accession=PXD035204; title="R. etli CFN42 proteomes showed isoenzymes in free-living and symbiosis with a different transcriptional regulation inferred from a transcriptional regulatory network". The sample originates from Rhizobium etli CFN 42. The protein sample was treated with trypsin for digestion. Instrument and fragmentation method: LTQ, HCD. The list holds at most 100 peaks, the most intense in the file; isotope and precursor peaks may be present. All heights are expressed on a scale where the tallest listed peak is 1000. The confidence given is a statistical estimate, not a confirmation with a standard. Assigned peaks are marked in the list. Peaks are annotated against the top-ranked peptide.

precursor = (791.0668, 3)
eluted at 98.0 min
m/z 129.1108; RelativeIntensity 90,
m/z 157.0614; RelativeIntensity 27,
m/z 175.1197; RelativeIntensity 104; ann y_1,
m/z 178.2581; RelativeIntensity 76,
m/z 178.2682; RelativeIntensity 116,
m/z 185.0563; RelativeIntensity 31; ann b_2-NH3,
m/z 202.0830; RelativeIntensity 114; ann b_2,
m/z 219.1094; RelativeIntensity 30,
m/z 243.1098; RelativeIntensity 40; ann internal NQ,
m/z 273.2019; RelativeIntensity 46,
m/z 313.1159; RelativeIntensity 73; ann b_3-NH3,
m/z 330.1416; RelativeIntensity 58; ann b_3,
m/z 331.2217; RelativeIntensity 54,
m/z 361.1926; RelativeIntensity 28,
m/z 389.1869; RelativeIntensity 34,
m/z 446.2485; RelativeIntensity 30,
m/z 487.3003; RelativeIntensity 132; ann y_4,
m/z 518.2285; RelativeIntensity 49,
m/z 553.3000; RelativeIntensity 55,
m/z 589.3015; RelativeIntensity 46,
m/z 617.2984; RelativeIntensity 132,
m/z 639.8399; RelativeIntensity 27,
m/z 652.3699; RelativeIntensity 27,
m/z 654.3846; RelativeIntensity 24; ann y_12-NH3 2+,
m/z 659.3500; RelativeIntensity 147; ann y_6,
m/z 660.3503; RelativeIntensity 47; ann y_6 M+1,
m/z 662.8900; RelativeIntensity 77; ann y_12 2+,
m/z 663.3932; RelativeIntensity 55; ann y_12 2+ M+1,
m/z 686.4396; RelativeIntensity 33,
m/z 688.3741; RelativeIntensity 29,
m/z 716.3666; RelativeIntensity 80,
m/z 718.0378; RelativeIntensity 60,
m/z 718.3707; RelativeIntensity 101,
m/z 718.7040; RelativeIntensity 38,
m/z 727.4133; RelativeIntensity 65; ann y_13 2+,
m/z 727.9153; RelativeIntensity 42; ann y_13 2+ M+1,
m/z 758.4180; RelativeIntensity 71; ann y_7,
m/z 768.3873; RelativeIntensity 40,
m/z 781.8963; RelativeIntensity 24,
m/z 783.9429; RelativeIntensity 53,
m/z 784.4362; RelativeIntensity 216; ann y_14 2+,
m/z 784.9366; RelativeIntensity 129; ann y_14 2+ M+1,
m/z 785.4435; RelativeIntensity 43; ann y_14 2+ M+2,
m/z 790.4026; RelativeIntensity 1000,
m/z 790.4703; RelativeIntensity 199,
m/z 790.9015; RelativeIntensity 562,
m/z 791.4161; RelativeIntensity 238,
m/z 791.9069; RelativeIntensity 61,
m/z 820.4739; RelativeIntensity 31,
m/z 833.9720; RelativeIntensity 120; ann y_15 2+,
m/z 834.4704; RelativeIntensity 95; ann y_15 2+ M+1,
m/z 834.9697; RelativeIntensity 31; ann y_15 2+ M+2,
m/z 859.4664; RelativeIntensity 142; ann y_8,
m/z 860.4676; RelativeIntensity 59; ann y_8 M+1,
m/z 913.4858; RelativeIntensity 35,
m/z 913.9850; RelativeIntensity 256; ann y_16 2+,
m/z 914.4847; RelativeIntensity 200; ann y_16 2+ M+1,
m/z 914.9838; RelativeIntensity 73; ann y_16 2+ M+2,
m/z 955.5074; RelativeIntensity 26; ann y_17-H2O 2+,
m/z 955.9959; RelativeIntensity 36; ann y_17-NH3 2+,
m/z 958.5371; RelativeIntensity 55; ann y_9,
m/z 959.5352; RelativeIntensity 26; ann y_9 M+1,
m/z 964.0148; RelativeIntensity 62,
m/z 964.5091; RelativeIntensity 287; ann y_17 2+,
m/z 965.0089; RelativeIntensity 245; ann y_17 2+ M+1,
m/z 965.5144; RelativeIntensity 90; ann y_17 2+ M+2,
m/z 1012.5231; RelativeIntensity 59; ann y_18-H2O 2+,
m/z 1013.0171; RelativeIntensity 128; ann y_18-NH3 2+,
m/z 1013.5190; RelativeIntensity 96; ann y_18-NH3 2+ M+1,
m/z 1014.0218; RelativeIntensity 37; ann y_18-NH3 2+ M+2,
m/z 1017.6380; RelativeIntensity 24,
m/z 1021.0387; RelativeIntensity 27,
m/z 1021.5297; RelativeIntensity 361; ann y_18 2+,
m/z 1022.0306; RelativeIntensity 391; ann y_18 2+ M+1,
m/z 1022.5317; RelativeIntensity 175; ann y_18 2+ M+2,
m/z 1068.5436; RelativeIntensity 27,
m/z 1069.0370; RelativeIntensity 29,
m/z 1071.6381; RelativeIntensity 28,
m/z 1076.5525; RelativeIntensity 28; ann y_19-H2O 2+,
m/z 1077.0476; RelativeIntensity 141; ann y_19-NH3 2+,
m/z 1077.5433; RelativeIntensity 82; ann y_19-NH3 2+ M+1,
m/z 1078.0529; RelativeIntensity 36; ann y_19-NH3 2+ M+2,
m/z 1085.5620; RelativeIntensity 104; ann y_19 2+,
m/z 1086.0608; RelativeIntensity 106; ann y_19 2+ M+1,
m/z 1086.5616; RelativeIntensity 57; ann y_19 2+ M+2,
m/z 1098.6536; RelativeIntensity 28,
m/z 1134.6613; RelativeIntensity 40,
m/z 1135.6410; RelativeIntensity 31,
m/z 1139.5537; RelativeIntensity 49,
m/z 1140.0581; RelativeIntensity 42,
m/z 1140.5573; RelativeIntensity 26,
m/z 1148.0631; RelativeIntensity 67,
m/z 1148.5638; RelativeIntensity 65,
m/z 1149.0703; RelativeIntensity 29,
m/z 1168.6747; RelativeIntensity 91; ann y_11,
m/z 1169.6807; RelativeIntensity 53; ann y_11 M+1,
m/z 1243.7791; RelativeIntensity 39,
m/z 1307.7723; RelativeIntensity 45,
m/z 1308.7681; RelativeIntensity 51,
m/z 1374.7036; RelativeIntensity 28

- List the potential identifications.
  1. SNQNTC(cam)VNQ(deam)RPLVTVGDVVNR, 0.95
2. SNQNTC(cam)VN(deam)QRPLVTVGDVVNR, 0.05
These differ only in where the modification sits.

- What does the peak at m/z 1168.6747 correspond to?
  m/z 1168.6747 = y_11; the last 11 residues (PLVTVGDVVNR), charge 1+.

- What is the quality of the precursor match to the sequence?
  A theoretical m/z of 791.0643 puts the error at +3.2 ppm.

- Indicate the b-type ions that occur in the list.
  b2 and b3.